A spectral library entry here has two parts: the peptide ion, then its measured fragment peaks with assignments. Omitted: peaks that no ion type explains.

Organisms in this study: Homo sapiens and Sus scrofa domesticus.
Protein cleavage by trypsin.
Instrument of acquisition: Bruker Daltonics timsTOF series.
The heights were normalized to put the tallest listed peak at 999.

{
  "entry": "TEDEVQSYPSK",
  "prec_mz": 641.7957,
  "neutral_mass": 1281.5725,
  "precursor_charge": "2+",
  "peak_list": [[203.100,105,"a2"],[331.197,708,"y3"],[346.122,303,"b3"],[374.118,96,"int EDE"],[404.715,131,"y7 2+"],[473.190,100,"int EDEV"],[475.165,153,"b4"],[494.264,198,"y4"],[574.246,151,"b5"],[581.298,223,"y5"],[691.336,111,"y6-H2O"],[692.332,117,"y6-NH3"],[709.355,999,"y6"],[789.335,132,"b7"],[808.418,250,"y7"],[809.423,257,"y7 13C"],[937.456,78,"y8"],[952.391,75,"b8"],[1052.494,496,"y9"]]
}
Assignment confidence: confident, 99%